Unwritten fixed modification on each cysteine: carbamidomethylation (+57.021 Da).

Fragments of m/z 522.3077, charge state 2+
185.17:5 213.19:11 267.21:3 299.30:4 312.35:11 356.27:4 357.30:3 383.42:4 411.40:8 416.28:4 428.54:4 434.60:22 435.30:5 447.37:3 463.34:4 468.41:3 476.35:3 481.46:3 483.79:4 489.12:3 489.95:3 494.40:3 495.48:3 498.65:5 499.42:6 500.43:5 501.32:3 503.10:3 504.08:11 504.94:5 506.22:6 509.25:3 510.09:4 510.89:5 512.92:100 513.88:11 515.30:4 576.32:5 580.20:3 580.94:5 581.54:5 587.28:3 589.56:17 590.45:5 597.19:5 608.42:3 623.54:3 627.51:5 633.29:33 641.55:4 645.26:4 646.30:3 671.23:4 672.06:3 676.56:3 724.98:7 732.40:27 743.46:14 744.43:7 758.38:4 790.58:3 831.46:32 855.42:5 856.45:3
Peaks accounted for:
- a2, 185.17
- b2, 213.19
- b3, 312.35
- b4, 411.40
- b5, 468.41
- parent-H2O²⁺, 512.92
- y6, 576.32
- b6, 581.54
- y7, 633.29
- y8, 732.40
- y9, 831.46
Candidates, best first: {"VLVVGLDGSGK": "very strong"}
PTMs: none
Precursor error: -1.4 ppm
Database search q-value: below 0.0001
Precursor neutral mass: 1042.601 Da
Order taken from the database: V1-L2, D7-K11

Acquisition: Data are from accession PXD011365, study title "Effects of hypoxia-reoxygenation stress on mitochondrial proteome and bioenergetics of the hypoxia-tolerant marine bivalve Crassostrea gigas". Sampled organism(s): Magallana gigas. Recorded for this sample: material: gill mitochondria; extract: phosphoprotein-enriched mitochondrial proteins. Protein cleavage by trypsin. Fragment masses are of low resolution, good to about 0.5 m/z.